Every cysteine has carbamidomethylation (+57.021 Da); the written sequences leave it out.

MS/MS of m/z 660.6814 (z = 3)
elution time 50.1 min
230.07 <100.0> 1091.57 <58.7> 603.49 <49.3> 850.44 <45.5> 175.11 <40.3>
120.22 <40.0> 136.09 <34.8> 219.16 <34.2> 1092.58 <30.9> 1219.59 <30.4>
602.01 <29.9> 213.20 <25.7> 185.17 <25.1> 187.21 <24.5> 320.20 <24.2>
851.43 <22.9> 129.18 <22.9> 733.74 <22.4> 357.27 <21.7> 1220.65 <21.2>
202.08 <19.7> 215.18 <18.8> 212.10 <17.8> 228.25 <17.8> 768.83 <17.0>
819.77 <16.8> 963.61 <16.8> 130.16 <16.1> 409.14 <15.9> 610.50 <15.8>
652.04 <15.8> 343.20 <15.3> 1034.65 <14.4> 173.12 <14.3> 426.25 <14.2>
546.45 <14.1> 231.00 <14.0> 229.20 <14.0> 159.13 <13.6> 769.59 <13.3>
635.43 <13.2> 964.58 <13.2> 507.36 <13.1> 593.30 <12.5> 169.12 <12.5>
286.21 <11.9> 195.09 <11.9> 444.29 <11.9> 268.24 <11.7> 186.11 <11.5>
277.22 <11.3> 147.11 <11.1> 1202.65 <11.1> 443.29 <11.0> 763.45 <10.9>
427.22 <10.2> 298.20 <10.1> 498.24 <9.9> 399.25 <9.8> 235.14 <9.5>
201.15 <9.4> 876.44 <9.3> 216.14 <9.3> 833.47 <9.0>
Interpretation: DNLTAFVQGAISQQGFKR - near certain, 99%
Theoretical neutral mass: 1979.0225 Da
Bond coverage: 13 of 17
Observed mass: 1979.022 Da
Order not shown by the fragments: D1-N2, F6-V7, G15-K17
Peak identities:
230.07 <100.0> [b2+] 1091.57 <58.7> [y10+] 603.49 <49.3> [?] 850.44 <45.5> [y7+] 175.11 <40.3> [y1+]
120.22 <40.0> [imm. F] 136.09 <34.8> [?] 219.16 <34.2> [?] 1092.58 <30.9> [y10+ M+1] 1219.59 <30.4> [y11+]
602.01 <29.9> [?] 213.20 <25.7> [?] 185.17 <25.1> [?] 187.21 <24.5> [?] 320.20 <24.2> [?]
851.43 <22.9> [y7+ M+1] 129.18 <22.9> [?] 733.74 <22.4> [y13++] 357.27 <21.7> [?] 1220.65 <21.2> [y11+ M+1]
202.08 <19.7> [a2+] 215.18 <18.8> [?] 212.10 <17.8> [b2-H2O+] 228.25 <17.8> [?] 768.83 <17.0> [y14++]
819.77 <16.8> [y15++] 963.61 <16.8> [y8+] 130.16 <16.1> [?] 409.14 <15.9> [?] 610.50 <15.8> [y11++]
652.04 <15.8> [?] 343.20 <15.3> [b3+] 1034.65 <14.4> [y9+] 173.12 <14.3> [?] 426.25 <14.2> [?]
546.45 <14.1> [y10++] 231.00 <14.0> [?] 229.20 <14.0> [?] 159.13 <13.6> [?] 769.59 <13.3> [?]
635.43 <13.2> [y5+] 964.58 <13.2> [y8+ M+1] 507.36 <13.1> [y4+] 593.30 <12.5> [?] 169.12 <12.5> [?]
286.21 <11.9> [y2-NH3+] 195.09 <11.9> [?] 444.29 <11.9> [b4+] 268.24 <11.7> [?] 186.11 <11.5> [?]
277.22 <11.3> [?] 147.11 <11.1> [?] 1202.65 <11.1> [y11-NH3+] 443.29 <11.0> [?] 763.45 <10.9> [y6+]
427.22 <10.2> [?] 298.20 <10.1> [?] 498.24 <9.9> [b5-NH3+] 399.25 <9.8> [?] 235.14 <9.5> [?]
201.15 <9.4> [?] 876.44 <9.3> [y16++] 216.14 <9.3> [?] 833.47 <9.0> [?]

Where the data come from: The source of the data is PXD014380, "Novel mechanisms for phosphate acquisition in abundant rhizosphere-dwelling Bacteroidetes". organism=Flavobacterium sp. 316. Recorded for this sample: strain: DSM2064 (UW101); treatment: phosphate replete; dose: 1.4 mM KH2PO4; medium: Minimal A medium with glucose. Proteins were subjected to digestion with trypsin. The spectra were recorded on Orbitrap Fusion ETD. Low-resolution MS/MS; allow 0.5 m/z on fragment masses.